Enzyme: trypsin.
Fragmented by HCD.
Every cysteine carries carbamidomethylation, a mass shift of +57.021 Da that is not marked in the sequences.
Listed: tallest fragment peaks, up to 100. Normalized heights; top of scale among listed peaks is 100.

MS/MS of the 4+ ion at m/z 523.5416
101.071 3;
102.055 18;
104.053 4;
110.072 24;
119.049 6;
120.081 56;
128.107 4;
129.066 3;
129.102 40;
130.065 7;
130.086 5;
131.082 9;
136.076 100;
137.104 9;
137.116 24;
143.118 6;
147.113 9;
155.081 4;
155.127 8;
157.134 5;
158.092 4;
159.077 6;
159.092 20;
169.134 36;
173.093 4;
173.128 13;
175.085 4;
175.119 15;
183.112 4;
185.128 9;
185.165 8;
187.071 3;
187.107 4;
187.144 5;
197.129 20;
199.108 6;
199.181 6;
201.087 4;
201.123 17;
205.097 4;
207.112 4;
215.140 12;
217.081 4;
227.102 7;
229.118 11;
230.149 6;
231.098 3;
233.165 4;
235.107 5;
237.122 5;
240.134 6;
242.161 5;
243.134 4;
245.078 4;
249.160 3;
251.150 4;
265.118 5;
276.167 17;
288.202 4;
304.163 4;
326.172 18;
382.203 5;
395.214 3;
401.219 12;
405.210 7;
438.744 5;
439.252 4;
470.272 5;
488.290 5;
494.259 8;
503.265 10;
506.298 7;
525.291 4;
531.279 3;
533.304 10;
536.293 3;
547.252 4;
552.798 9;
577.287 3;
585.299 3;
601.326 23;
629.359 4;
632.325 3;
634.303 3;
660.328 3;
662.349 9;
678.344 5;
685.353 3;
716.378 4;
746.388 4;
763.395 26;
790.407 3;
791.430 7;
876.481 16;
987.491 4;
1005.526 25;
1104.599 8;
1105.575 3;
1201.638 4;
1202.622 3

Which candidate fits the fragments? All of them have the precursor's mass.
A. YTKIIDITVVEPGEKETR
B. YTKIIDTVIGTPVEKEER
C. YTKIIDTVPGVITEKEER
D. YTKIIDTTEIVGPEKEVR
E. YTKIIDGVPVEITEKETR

Answer: E
Series b and y, matched ions: 7 for A, 6 for B, 4 for C, 4 for D and 19 for E.

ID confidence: 99%
Identified fragments: 175.119 [y(1)], 276.167 [y(2)], 405.210 [y(3)], 533.304 [y(4)], 662.349 [y(5)], 763.395 [y(6)], 382.203 [y(6)(2+)], 876.481 [y(7)], 438.744 [y(7)(2+)], 1005.526 [y(8)], 503.265 [y(8)(2+)], 1104.599 [y(9)], 552.798 [y(9)(2+)], 1201.638 [y(10)], 601.326 [y(10)(2+)], 401.219 [y(10)(3+)], 265.118 [b(2)], 506.298 [b(4)], 791.430 [b(7)], 158.092 [y(1)-NH3], 494.259 [y(8)-H2O(2+)], 488.290 [b(4)-H2O], 237.122 [a(2)], 326.172 [internal-PVE], 102.055 [immonium E], 136.076 [immonium Y]